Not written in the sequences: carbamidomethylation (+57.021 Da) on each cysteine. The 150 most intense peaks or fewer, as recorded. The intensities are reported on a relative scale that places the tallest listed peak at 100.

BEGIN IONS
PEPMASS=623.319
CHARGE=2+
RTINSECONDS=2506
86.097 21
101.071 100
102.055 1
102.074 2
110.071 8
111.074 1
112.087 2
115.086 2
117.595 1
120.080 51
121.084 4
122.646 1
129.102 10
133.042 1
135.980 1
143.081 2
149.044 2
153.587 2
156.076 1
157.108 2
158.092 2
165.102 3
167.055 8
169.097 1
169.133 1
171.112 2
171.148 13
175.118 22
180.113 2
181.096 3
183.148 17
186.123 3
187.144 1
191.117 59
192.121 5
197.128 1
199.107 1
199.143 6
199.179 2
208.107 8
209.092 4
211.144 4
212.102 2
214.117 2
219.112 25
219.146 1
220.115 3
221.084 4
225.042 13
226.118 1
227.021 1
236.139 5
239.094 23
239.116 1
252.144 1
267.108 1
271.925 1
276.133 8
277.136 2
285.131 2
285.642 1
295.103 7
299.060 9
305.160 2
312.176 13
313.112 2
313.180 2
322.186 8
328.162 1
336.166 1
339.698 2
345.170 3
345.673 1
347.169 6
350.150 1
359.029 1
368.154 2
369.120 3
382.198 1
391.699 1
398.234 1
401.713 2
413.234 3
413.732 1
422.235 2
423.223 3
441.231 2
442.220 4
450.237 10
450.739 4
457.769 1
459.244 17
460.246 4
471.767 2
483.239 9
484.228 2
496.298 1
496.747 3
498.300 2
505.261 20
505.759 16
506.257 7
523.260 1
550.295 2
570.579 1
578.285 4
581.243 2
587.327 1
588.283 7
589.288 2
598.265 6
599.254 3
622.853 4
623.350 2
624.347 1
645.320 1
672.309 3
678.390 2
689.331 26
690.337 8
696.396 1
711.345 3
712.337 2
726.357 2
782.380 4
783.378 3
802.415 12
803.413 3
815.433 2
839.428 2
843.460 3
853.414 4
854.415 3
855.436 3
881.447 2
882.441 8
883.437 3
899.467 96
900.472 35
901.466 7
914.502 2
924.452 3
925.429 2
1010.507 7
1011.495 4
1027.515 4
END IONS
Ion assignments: 175.12 = y1 +R, 322.19 = y2 +F, 459.24 = y3 +H, 588.28 = y4 +E, 689.33 = y5 +T, 345.17 = y5++, 802.42 = y6 +I, 401.71 = y6++, 899.47 = y7 +P, 450.24 = y7++, 219.11 = b2 +AF, 347.17 = b3 +Q, 924.45 = b8, 157.11 = y1-H2O, 158.09 = y1-NH3, 305.16 = y2-NH3, 442.22 = y3-NH3, 672.31 = y5-NH3, 336.17 = y5-H2O++, 882.44 = y7-NH3, 441.23 = y7-H2O++, 1010.51 = y8-NH3, 505.26 = y8-H2O++, 191.12 = a2, 183.15 = PI-CO internal, 211.14 = PI internal, 226.12 = QP internal, 267.11 = EH internal, 276.13 = FQ internal, 285.13 = HF internal, 368.15 = TEH internal, 86.10 = immonium L/I, 101.07 = immonium Q, 102.06 = immonium E, 110.07 = immonium H, 112.09 = immonium R-NH3, 120.08 = immonium F, 102.07 = immonium Q isotope, 111.07 = immonium H isotope, 121.08 = immonium F isotope, 192.12 = a2 isotope, 220.12 = b2 isotope, 277.14 = FQ internal isotope, 345.67 = y5++ isotope, 450.74 = y7++ isotope, 460.25 = y3 isotope, 505.76 = y8-H2O++ isotope, 506.26 = y8-H2O++ 2nd isotope, 589.29 = y4 isotope, 690.34 = y5 isotope, 803.41 = y6 isotope, 883.44 = y7-NH3 isotope, 900.47 = y7 isotope
Putative peptide: AFQPITEHFR
Probability: 99%
Chemical formula: C58H84N16O15 | Theoretical neutral mass: 1244.6302 Da | Bond coverage: 8 of 9 | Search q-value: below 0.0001 | From protein: Pyruvate carboxylase subunit B (pycB, A0A0K2G978) | Measured neutral mass: 1244.623 Da | Residues whose order the peaks leave open: A1-F2

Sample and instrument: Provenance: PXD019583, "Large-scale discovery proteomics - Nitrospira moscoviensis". Sampled organism(s): Nitrospira moscoviensis. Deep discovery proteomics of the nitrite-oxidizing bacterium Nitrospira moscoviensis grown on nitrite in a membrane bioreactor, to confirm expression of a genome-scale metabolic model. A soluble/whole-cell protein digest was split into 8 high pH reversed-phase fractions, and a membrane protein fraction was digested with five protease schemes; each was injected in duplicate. The peptides come from proteins digested with trypsin. Analysis was carried out on Q Exactive.